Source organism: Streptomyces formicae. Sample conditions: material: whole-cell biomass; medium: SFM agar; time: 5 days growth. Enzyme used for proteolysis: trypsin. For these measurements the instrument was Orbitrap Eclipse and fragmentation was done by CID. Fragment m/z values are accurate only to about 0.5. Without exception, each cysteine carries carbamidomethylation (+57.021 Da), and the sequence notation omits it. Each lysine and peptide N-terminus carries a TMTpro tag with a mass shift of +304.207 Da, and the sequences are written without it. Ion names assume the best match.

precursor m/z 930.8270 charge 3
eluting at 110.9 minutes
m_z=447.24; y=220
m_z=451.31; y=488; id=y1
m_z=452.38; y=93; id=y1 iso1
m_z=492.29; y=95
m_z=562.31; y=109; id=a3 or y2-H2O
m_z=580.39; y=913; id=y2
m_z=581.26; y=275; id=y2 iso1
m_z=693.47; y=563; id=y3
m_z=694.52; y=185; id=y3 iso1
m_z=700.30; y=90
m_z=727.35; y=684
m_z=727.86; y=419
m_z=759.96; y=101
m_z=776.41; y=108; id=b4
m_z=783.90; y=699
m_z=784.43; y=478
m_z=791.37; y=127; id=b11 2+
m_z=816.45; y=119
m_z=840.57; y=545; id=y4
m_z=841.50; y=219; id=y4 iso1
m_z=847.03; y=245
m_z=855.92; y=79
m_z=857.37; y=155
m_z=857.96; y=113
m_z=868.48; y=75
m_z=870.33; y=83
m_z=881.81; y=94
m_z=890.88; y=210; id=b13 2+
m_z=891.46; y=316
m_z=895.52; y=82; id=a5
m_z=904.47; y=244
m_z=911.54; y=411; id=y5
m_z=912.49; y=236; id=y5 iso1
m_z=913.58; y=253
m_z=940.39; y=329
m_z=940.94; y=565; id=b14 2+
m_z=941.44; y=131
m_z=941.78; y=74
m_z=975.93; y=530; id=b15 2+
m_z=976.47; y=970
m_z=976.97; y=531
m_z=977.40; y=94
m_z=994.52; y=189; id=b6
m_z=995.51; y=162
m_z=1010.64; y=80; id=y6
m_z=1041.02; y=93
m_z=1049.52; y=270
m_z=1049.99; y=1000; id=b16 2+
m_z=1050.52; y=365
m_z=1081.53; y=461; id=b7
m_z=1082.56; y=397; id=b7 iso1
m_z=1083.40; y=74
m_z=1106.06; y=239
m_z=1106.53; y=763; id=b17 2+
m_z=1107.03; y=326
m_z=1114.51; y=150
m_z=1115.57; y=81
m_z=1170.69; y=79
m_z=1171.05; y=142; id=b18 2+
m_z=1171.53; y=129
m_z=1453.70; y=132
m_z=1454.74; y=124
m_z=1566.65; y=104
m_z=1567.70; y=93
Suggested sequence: GIDWFASPWDTEAVAFLEK
Assignment confidence: 0.99
Molecular formula: C120[13C]14H194N24[15N]4O36 | Precursor mass error: +1.1 ppm | Intensity explained: 49% | Bond coverage: 10 of 18 | Neutral mass: 2789.459 Da | Order not fixed by the main ion series: G1-W4, F5-A6, P8-T11, E12-A13